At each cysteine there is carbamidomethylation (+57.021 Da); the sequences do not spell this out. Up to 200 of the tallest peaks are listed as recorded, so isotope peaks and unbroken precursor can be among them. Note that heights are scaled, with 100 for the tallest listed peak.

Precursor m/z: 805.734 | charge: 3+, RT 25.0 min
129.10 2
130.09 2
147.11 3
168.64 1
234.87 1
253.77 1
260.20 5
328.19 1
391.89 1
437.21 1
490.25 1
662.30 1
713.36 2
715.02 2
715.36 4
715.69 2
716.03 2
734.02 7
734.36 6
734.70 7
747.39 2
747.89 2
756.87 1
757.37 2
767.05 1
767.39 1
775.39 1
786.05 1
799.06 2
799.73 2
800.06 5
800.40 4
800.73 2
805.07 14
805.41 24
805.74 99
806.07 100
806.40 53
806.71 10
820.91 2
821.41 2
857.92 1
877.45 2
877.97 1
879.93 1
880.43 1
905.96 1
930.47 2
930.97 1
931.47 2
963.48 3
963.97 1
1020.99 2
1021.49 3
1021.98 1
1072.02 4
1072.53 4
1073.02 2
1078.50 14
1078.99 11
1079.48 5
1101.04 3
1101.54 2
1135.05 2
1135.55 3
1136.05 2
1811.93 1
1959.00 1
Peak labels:
147.11 → y1+
260.20 → y2+
490.25 → y4+
662.30 → y6+
775.39 → y7+
734.70 → y21+++
328.19 → b6++
713.36 → b14++
756.87 → b15++
820.91 → b16++
877.45 → b17++
905.96 → b18++
963.48 → b19++
1020.99 → b20++
1078.50 → b21++
1135.05 → b22++
129.10 → y1-H2O+
130.09 → y1-NH3+
757.37 → y7-H2O+
747.89 → b15-H2O++
799.73 → prec-H2O+++
800.06 → prec-NH3+++
805.74 → prec+++
800.40 → prec-NH3+++ isotope
800.73 → prec-NH3+++ 2nd isotope
806.07 → prec+++ isotope
806.40 → prec+++ 2nd isotope
821.41 → b16++ isotope
963.97 → b19++ isotope
1021.49 → b20++ isotope
1135.55 → b22++ isotope
1136.05 → b22++ 2nd isotope
Proposed peptide: RGTSPRPPEGGLGYSQLGDDDLK
Match probability: 0.90
Alternative assignments: -
Modifications: none | Molecular formula: C102H163N31O37 | Calculated mass: 2414.1826 Da | Matched intensity: 72% | Backbone bonds with an ion: 11 of 22 | Order not shown by the fragments: R1-G2, T3-R6, P7-Y14

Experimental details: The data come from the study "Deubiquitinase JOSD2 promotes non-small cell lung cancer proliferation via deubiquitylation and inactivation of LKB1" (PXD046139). In terms of species, the sample is from Homo sapiens. Conditions of this sample: material: cell lysate affinity pull-down. Digested with trypsin. MS2 spectra: HCD, acquired on Q Exactive Plus.